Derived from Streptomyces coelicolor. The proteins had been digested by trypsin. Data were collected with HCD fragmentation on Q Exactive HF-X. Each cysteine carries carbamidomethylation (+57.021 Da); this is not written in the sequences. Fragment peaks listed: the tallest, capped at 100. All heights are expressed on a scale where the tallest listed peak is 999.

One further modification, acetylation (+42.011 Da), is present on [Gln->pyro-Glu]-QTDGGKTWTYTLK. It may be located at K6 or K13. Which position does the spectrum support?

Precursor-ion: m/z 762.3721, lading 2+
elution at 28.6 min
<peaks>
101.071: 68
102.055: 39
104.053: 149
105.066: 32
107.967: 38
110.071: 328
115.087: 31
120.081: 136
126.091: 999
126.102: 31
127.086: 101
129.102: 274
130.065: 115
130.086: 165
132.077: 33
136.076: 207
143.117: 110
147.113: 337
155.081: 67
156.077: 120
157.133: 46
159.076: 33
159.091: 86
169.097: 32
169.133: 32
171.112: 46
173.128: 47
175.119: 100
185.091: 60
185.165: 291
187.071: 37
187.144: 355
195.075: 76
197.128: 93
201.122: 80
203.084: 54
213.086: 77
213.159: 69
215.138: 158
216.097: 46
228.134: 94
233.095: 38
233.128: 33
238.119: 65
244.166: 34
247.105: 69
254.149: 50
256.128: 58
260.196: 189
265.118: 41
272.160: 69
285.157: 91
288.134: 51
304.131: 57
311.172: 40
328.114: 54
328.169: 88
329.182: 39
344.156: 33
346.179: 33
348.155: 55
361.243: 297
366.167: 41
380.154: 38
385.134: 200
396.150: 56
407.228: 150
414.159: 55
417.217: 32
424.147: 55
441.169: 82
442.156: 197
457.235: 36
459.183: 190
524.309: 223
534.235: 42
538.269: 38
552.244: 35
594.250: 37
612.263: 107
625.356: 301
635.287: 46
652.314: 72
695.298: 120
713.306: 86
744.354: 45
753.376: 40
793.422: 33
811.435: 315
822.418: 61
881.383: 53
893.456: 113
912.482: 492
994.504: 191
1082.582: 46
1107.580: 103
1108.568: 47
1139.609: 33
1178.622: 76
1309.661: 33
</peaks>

The modification is on K6: [Gln->pyro-Glu]-QTDGGK[Acetyl]TWTYTLK. What is seen for y1 at 147.113, y6 at 811.435 and y7 at 912.482 fits K6 and does not fit K13.

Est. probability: 99%
Identified fragments: 101.071 = immonium Q, 126.091 = immonium K(ac)-NH3, 129.102 = y1-H2O, 130.086 = y1-NH3, 136.076 = immonium Y, 143.117 = immonium K(ac), 147.113 = y1, 159.091 = immonium W, 185.091 = a2, 195.075 = b2-H2O, 213.086 = b2, 260.196 = y2, 285.157 = int. GGK[Acetyl], 311.172 = int. GK[Acetyl]T-H2O, 328.114 = b3, 329.182 = int. GK[Acetyl]T, 348.155 = b7-H2O++, 361.243 = y3, 366.167 = int. TYT, 385.134 = b4, 414.159 = a5, 424.147 = b5-H2O, 442.156 = b5, 524.309 = y4, 552.244 = int. TWTY, 594.250 = b6-H2O, 612.263 = b6, 625.356 = y5, 695.298 = b7-H2O, 713.306 = b7, 793.422 = y6-H2O, 811.435 = y6, 881.383 = b8-H2O, 912.482 = y7, 1082.582 = y8, 1139.609 = y9, 1178.622 = y10-H2O